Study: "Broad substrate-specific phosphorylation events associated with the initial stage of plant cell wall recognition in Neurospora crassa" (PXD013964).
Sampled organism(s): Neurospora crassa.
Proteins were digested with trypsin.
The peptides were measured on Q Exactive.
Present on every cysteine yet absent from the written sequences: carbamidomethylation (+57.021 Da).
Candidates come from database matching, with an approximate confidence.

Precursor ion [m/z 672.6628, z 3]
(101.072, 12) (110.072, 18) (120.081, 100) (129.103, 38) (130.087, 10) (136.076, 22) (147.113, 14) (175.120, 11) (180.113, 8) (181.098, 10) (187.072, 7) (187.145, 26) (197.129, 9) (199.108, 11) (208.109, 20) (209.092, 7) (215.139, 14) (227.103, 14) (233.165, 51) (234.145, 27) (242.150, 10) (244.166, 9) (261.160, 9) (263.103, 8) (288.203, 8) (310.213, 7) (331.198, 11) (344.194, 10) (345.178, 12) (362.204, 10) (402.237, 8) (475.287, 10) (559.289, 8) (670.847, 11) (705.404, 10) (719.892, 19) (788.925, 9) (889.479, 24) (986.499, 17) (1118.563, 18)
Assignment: LFDANDPEKGGSFYLQSK
Confidence: fairly high, 90%
Modifications: none | Mass error: +1.5 ppm | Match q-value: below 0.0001 | Measured neutral mass: 2014.967 Da | Order taken from the database: L1-F2, D3-D6, P7-K9, G10-Y14
Assigned peaks: 101.07: immonium Q; 120.08: immonium F; 129.10: y1-H2O; 130.09: y1-NH3; 136.08: immonium Y; 147.11: y1; 187.07: int(DA); 199.11: int(PE-CO); 209.09: int(PE-H2O); 227.10: int(PE); 233.17: a2; 234.15: y2; 242.15: int(LQ); 261.16: b2; 263.10: int(FD); 344.19: y3-H2O; 345.18: y3-NH3; 362.20: y3; 475.29: y4; 670.85: y12^2; 986.50: y9